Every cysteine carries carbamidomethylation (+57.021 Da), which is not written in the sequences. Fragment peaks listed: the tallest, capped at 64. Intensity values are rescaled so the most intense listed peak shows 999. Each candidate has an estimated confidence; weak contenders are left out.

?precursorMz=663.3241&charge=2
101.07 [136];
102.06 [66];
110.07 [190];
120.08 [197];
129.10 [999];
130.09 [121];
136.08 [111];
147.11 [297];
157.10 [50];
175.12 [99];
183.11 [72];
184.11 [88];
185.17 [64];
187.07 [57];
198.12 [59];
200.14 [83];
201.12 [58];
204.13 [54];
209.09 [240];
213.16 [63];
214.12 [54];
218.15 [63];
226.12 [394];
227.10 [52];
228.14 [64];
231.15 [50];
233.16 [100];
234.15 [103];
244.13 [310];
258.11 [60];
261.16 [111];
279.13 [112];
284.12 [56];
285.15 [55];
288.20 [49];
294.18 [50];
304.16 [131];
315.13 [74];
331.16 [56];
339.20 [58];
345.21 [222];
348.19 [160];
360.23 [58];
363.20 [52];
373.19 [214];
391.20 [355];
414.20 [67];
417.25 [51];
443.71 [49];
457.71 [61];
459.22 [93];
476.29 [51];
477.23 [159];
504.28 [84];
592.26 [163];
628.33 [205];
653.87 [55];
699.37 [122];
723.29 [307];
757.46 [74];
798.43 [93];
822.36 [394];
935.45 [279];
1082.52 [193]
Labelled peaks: {"147.11": "y(1) +K", "234.15": "y(2) +S", "348.19": "y(3) +N", "477.23": "y(4) +E", "592.26": "y(5) +D", "723.29": "y(6) +M", "822.36": "y(7) +V", "935.45": "y(8) +I", "1082.52": "y(9) +F", "244.13": "b(2) +DK", "391.20": "b(3) +F", "504.28": "b(4) +I", "129.10": "y(1)-18", "130.09": "y(1)-17", "331.16": "y(3)-17", "459.22": "y(4)-18", "226.12": "b(2)-18", "227.10": "b(2)-17", "373.19": "b(3)-18", "363.20": "a(3)", "476.29": "a(4)", "185.17": "int(IV-28)", "213.16": "int(IV)", "233.16": "int(FI-28)", "261.16": "int(FI)", "360.23": "int(FIV)", "102.06": "immonium E", "120.08": "immonium F"}
Possible identities:
  DKFIVMDENSK	99%
Mods: none; Elemental formula: C57H92N14O20S; Precursor mass error: +0.3 ppm; Matched intensity: 63%

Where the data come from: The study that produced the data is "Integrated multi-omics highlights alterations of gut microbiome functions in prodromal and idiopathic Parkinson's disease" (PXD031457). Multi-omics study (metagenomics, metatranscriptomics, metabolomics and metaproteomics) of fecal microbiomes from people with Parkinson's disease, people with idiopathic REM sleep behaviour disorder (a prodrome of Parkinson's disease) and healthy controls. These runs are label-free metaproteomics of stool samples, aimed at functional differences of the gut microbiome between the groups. Conditions of this sample: organism: human gut metagenome; material: feces. Peptides were generated by digestion with trypsin. Instrument for these spectra: Q Exactive HF.